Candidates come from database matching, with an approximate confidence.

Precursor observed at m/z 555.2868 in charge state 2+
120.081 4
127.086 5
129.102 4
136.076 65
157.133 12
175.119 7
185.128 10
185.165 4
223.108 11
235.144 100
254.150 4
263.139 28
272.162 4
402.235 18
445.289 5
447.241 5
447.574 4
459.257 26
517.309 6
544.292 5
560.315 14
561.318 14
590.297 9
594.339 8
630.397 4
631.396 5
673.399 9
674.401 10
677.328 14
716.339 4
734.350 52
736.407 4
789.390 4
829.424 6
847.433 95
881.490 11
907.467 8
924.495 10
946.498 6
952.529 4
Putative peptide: YVLGSMGPGTK
Confidence: near certain, 99%
Mass error: +0.3 ppm | Cleavages seen: 7 of 10 | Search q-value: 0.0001 | Species: Mycobacterium tuberculosis | Neutral mass: 1108.559 Da | Stretches of unproven order: P8-K11
Peak assignments: {"a2": 235.144, "y9": 847.433, "immonium Y": 136.076, "y8": 734.350, "b2": 263.139, "y5": 459.257, "y4": 402.235, "y7": 677.328, "y6": 590.297, "y9-18": 829.424, "y10": 946.498, "y1-18": 129.102, "y8-18": 716.339}

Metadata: Sample: Mycobacterium tuberculosis H37Rv. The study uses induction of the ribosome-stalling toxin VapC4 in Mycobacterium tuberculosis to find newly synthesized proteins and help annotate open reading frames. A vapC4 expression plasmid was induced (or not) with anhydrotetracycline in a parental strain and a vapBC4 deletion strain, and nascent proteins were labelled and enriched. The enzyme used for digestion was trypsin. Instrument = Orbitrap Eclipse.